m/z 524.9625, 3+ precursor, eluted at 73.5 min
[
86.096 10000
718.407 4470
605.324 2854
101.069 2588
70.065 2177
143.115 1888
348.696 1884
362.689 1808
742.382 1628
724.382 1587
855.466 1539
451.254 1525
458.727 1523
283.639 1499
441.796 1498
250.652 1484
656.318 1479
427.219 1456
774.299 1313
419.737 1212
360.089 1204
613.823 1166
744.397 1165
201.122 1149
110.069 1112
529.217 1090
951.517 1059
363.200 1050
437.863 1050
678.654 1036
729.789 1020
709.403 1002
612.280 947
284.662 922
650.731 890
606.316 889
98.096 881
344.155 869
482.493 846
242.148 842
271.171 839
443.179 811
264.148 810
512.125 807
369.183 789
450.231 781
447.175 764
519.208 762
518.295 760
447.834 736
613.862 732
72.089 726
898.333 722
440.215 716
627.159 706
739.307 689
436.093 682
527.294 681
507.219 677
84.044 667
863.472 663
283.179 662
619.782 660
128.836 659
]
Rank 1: LHYLQSIISETLR 0.90
Modified residues: none | Mass error: -0.9 ppm | Explained intensity: 41% | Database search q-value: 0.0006 | Source protein: Cytochrome P450 81D1 (L484_009303, W9R990) | Residues: 297-309 | Precursor neutral mass: 1571.866 Da | Stretches of unproven order: L1-L4, Q5-S6, E10-R13
Assignments: 518.295 is y_4, 605.324 is y_5, 718.407 is y_6, 527.294 is b_4, 264.148 is b_4^2, 742.382 is b_6, 855.466 is b_7, 271.171 is y_2-NH3, 451.254 is y_8-NH3^2, 724.382 is b_6-H2O, 362.689 is b_6-H2O^2, 951.517 is b_8-NH3, 84.044 is imm(E-H2O), 86.096 is imm(L/I), 101.069 is imm(Q), 110.069 is imm(H)

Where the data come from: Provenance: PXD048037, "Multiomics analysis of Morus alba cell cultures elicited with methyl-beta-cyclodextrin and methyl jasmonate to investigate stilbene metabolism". The sample originates from Morus alba. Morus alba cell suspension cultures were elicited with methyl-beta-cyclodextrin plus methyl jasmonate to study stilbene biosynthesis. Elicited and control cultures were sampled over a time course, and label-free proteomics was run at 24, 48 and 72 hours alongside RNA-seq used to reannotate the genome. Sample conditions: material: suspension culture cells; extract: total protein, phenol extraction, tryptic digest; time: 24 h. Cleavage enzyme: trypsin. The instrument in this experiment was 6550 iFunnel Q-TOF LC/MS; ions were fragmented by CID.